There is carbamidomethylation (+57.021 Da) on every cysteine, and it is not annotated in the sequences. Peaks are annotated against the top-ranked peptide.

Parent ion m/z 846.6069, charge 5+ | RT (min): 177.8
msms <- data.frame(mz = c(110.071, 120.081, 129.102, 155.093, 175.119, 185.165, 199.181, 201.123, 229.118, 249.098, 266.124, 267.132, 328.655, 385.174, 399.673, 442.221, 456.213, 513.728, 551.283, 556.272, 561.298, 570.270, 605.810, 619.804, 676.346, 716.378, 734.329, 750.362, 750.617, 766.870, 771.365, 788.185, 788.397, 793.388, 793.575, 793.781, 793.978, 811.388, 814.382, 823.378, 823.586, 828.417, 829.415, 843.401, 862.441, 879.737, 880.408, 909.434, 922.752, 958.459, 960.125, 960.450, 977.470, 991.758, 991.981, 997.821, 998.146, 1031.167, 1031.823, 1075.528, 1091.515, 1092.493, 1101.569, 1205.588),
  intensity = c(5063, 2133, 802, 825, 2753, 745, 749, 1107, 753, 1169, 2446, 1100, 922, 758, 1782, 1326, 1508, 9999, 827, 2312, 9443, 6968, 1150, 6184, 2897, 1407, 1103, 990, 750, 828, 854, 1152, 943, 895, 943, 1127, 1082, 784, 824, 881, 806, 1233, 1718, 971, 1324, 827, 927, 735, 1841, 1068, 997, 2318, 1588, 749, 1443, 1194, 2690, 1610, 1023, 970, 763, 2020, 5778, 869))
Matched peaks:
| m/z | ion |
|---|---|
| 267.132 | y2 +FT |
| 862.441 | y7 |
| 977.470 | y8 +N(+0.98) |
| 1091.515 | y9 +N |
| 266.124 | b2 +HQ |
| 399.673 | b8++ |
| 456.213 | b9++ +L |
| 513.728 | b10++ +D |
| 570.270 | b11++ +I |
| 619.804 | b12++ +V |
| 676.346 | b13++ +I |
| 960.450 | y8-NH3 |
| 249.098 | b2-NH3 |
| 385.174 | b3-H2O |
| 788.397 | b15-H2O++ |
| 201.123 | int LD-CO |
| 229.118 | int LD |
| 110.071 | imm H |
| 120.081 | imm F |
Shortlist:
* HQHGSHGGLDIVIIEQEDDSDRHLAQHLNN(+0.98)DRNPLFT (0.80)
* HQHGSHGGLDIVIIEQEDDSDRHLAQHLNNDRN(+0.98)PLFT (0.05)
Same sequence; the site is what is uncertain.
Protein's organism: Homo sapiens
Precursor neutral mass: 4227.998 Da

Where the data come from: Source organism: Homo sapiens. Sample details: material: ejaculated spermatozoa. How were the ions fragmented? By HCD.